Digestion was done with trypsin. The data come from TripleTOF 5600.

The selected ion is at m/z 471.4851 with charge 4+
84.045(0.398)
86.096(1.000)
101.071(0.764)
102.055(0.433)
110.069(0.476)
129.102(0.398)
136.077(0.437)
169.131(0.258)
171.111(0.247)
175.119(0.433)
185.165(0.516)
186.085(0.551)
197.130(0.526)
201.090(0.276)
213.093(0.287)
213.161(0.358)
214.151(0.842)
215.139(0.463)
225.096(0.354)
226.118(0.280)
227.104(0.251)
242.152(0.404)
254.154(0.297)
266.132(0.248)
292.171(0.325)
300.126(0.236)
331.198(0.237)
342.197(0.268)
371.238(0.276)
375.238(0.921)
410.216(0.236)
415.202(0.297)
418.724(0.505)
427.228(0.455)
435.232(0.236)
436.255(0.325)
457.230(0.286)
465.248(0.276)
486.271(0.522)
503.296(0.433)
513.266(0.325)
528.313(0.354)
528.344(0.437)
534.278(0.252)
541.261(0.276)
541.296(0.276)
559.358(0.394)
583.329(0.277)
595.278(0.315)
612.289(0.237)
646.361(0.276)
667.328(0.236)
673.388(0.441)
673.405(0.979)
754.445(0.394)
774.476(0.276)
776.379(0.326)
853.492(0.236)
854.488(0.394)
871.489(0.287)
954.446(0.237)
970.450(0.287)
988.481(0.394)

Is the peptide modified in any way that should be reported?
The answer is no.

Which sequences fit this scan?
VLELSESHPDSGEQTVR
Est. probability: 0.99
Runners-up: none in contention

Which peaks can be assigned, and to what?
84.045 (imm(E-H2O)), 86.096 (imm(L/I)), 101.071 (imm(Q)), 102.055 (imm(E)), 110.069 (imm(H)), 175.119 (y1), 185.165 (a2), 213.161 (b2), 342.197 (b3), 375.238 (y3), 486.271 (y4-NH3), 503.296 (y4), 595.278 (y16(3+)), 776.379 (y7), 970.450 (y9-H2O), 988.481 (y9)

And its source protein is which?
Platelet-derived growth factor receptor beta (PDGFRB, P09619), residues 419 to 435.

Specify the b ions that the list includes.
b2 and b3.

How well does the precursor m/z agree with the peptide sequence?
The theoretical m/z is 471.4840, which gives an error of +2.4 ppm.